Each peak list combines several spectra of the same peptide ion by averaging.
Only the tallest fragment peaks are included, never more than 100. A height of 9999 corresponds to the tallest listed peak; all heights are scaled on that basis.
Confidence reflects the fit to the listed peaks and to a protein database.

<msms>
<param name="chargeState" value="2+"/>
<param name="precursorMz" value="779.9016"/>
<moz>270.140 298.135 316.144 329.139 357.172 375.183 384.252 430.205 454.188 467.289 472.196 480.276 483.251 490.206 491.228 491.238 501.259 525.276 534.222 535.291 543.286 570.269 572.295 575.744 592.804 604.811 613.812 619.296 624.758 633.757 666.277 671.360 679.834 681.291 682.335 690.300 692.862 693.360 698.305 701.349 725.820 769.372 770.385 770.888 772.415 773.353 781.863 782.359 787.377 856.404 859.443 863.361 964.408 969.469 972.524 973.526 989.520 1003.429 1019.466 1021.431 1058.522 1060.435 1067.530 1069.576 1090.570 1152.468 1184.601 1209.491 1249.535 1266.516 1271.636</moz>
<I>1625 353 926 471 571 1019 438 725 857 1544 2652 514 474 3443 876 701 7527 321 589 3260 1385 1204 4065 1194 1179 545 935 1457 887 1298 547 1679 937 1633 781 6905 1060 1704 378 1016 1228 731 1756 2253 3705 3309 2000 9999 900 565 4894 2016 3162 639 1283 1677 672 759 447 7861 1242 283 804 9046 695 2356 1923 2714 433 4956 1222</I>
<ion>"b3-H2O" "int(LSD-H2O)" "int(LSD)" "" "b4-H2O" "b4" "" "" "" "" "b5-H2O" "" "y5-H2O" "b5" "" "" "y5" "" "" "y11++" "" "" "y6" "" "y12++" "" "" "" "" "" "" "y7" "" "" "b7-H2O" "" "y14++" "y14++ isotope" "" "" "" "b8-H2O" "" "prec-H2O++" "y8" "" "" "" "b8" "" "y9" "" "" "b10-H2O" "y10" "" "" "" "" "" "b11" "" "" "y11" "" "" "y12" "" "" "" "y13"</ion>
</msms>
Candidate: SSLSDPLSTVAPGAEK [confident]
Mods: none
Molecular formula: C66H111N17O26
Calculated mass: 1557.7886 Da
Explained intensity: 44%
Backbone bonds with an ion: 10 of 15
Order not fixed by the main ion series: P12-K16

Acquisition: Sample from Zea mays. Peptide fragmentation: CID.